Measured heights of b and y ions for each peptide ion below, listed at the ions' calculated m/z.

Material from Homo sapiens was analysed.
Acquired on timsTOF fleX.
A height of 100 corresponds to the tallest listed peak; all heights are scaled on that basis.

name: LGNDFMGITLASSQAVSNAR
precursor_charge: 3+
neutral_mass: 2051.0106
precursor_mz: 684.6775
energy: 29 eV
mz: [360.199, 373.201, 400.183, 416.717, 447.231, 460.233, 546.299, 547.251, 552.294, 602.818, 617.337, 659.360, 678.292, 687.870, 735.313, 745.395, 753.391, 832.427, 848.397, 884.438, 919.459, 949.445, 990.496, 1062.529, 1133.566, 1220.598, 1506.726]
i: [15.2, 52.3, 35.1, 84.3, 57.6, 45.6, 100.0, 5.2, 33.5, 47.1, 40.8, 4.7, 52.9, 40.8, 24.1, 83.3, 34.0, 59.7, 11.0, 23.6, 55.5, 46.6, 31.9, 10.5, 38.2, 43.5, 15.2]
label: ["y3", "y7^2", "b4", "y8^2", "y4", "y9^2", "y5", "b5", "y11^2", "y12^2", "y6", "y13^2", "b6", "y14^2", "b7", "y7", "y15^2", "y8", "b8", "y17^2", "y9", "b9", "y10", "b10", "b11", "b12", "b15"]

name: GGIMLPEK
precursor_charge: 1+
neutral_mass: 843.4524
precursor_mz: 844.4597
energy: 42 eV
mz: [276.155, 359.175, 373.208, 472.259, 486.292, 569.312, 617.333, 698.354]
i: [36.2, 37.5, 100.0, 68.8, 24.1, 44.7, 18.8, 29.5]
label: ["y2", "b4", "y3", "b5", "y4", "b6", "y5", "b7"]

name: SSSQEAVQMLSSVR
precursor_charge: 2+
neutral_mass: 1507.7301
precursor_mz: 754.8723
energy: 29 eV
mz: [448.251, 519.205, 561.336, 590.242, 689.310, 692.376, 817.369, 820.435, 919.503, 948.409, 990.540, 1119.583]
i: [53.6, 67.9, 42.8, 71.4, 66.7, 66.7, 78.6, 70.2, 100.0, 45.2, 25.0, 35.7]
label: ["y4", "b5", "y5", "b6", "b7", "y6", "b8", "y7", "y8", "b9", "y9", "y10"]

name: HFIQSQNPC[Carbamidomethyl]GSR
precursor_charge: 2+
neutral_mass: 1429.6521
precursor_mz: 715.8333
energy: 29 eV
mz: [398.219, 576.256, 613.309, 690.299, 855.411, 905.389, 1033.448, 1146.532]
i: [60.0, 94.4, 12.2, 63.3, 64.5, 100.0, 57.8, 38.9]
label: ["b3", "y5", "b5", "y6", "b7", "y8", "y9", "y10"]

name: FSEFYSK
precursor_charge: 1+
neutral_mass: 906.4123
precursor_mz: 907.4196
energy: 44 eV
mz: [234.145, 364.150, 397.208, 511.219, 544.277, 673.319, 674.282, 760.351]
i: [72.2, 100.0, 42.6, 46.3, 54.6, 61.1, 66.7, 49.1]
label: ["y2", "b3", "y3", "b4", "y4", "y5", "b5", "y6"]

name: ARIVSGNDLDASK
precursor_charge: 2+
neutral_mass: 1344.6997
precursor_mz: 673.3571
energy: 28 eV
mz: [440.298, 648.320, 762.363, 819.384, 906.416, 926.505]
i: [87.9, 51.5, 39.4, 100.0, 83.3, 54.5]
label: ["b4", "y6", "y7", "y8", "y9", "b9"]

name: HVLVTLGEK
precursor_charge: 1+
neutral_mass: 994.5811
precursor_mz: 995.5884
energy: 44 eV
mz: [350.219, 446.261, 449.287, 547.309, 550.335, 646.377, 663.419, 720.440, 759.461, 849.483, 858.529]
i: [84.5, 84.5, 81.0, 61.9, 83.3, 45.2, 100.0, 69.0, 66.7, 89.3, 46.4]
label: ["b3", "y4", "b4", "y5", "b5", "y6", "b6", "b7", "y7", "b8", "y8"]

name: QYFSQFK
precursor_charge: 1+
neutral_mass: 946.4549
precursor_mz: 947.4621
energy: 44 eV
mz: [294.181, 509.272, 526.230, 656.340, 801.357, 819.404]
i: [74.4, 100.0, 80.5, 56.1, 29.3, 56.1]
label: ["y2", "y4", "b4", "y5", "b6", "y6"]

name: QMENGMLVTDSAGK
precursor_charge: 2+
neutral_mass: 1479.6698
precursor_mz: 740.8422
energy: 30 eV
mz: [362.203, 477.230, 560.213, 578.278, 677.346, 691.254, 790.430, 903.406, 921.471, 978.492, 1092.535, 1206.513, 1221.578, 1352.618]
i: [48.5, 73.7, 39.4, 100.0, 57.6, 60.6, 95.9, 79.8, 59.6, 90.9, 51.5, 41.4, 10.1, 59.6]
label: ["y4", "y5", "b5", "y6", "y7", "b6", "y8", "b8", "y9", "y10", "y11", "b11", "y12", "y13"]

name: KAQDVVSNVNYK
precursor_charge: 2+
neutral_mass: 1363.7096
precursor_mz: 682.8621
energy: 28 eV
mz: [443.225, 523.287, 542.293, 724.362, 823.431, 922.499, 1055.548, 1236.622]
i: [100.0, 44.4, 37.8, 28.1, 45.2, 32.6, 25.9, 39.3]
label: ["b4", "y4", "b5", "y6", "y7", "y8", "b10", "y11"]

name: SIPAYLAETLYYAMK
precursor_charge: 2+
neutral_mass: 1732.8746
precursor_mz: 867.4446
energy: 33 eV
mz: [278.153, 298.176, 349.190, 369.213, 512.254, 532.277, 645.361, 675.317, 716.398, 788.401, 845.440, 889.449, 946.488, 1018.491, 1059.572, 1089.529, 1202.613, 1222.635, 1365.676, 1436.713, 1533.766]
i: [23.3, 20.6, 25.1, 19.7, 41.5, 53.4, 43.0, 100.0, 22.7, 18.5, 6.9, 21.8, 10.4, 13.4, 10.2, 17.6, 42.7, 35.2, 11.9, 22.4, 12.8]
label: ["y2", "b3", "y3", "b4", "y4", "b5", "b6", "y5", "b7", "y6", "b8", "y7", "b9", "y8", "b10", "y9", "y10", "b11", "y11", "y12", "y13"]